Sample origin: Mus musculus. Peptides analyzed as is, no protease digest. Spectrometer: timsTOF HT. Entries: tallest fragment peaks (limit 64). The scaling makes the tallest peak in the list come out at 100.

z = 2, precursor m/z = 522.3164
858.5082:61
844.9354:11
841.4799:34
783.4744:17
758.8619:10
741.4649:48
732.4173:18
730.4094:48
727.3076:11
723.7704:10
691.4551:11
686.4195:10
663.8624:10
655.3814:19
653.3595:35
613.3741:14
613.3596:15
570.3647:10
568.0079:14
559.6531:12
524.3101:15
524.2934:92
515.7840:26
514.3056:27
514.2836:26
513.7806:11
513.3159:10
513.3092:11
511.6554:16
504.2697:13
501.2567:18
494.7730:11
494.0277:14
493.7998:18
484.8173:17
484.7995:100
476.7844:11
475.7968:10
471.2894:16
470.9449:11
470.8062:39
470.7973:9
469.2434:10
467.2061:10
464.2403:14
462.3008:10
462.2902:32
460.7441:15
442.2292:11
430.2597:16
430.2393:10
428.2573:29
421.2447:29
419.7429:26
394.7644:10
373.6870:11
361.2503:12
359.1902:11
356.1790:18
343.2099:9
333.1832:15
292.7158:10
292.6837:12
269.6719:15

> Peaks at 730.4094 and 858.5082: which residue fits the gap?
Between the peaks lies a gap of 128.0988, matching lysine (K), for which the residue mass is 128.0950.

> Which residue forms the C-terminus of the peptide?
It is glycine (G).

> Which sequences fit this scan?
GKKGLEKNLG (secure, 99%)

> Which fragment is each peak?
419.7429 b8-17^2
421.2447 y8-17^2
428.2573 b8^2
475.7968 b9-18^2
484.7995 b9^2
493.7998 y9^2
513.3092 prec-18^2
655.3814 y6-18
730.4094 y7
741.4649 b7
841.4799 y8-17
858.5082 y8

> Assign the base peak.
For m/z 484.7995, the assignment is b9^2: the first 9 residues (GKKGLEKNL), charge 2+.

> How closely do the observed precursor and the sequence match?
That is an error of +4.6 ppm, since the calculated m/z is 522.3140.

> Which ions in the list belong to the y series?
y7, y8 and y9.